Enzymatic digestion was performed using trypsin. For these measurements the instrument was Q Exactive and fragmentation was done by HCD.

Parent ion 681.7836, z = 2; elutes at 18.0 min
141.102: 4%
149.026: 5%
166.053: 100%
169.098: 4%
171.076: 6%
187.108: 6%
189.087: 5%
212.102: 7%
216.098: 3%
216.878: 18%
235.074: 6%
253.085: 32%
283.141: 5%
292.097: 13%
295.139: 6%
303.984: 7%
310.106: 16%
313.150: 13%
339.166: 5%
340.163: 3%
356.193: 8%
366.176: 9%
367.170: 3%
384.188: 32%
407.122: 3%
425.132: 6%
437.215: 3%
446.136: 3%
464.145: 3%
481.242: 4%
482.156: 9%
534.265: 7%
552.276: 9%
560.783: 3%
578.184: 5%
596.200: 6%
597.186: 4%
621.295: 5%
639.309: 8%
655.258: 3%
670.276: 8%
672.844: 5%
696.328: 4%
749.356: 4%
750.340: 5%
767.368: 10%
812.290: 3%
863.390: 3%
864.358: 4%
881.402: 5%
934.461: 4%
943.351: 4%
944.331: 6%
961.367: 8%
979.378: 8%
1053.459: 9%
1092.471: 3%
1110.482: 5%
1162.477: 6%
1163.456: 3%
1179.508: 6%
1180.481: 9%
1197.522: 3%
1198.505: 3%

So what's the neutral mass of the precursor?
1361.553 Da [(m/z − 1.00728) × 2].

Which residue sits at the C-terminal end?
Methionine (M)

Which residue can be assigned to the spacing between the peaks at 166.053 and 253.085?
The distance between the peaks is 87.032, which fits the residue mass of serine (S), 87.032.

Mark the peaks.
166.053  y1 +M[Oxidation]
253.085  y2 +S
310.106  y3 +G
425.132  y4 +D
482.156  y5 +G
596.200  y6 +N
979.378  y11
169.098  b2 +AP
283.141  b3 +N
384.188  b4 +T
481.242  b5 +P
552.276  b6 +A
639.309  b7 +S
696.328  b8 +G
767.368  b9 +A
881.402  b10 +N
1053.459  b12 +GD
1110.482  b13 +G
1197.522  b14 +S
189.087  y2-64
235.074  y2-18
292.097  y3-18
407.122  y4-18
464.145  y5-18
578.184  y6-18
961.367  y11-18
366.176  b4-18
534.265  b6-18
621.295  b7-18
749.356  b9-18
750.340  b9-17
863.390  b10-18
1092.471  b13-18
1179.508  b14-18
1180.481  b14-17
141.102  a2
356.193  a4
212.102  internal PN
216.098  internal NT
295.139  internal PNT-18
313.150  internal PNT

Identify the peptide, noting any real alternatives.
APNTPASGANGDGSM[Oxidation] (99%)

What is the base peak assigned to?
m/z: 166.053 | Ion: y1 | Description: the last residue (M), charge 1+

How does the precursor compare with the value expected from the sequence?
Calculated m/z 681.7832 implies an error of +0.7 ppm.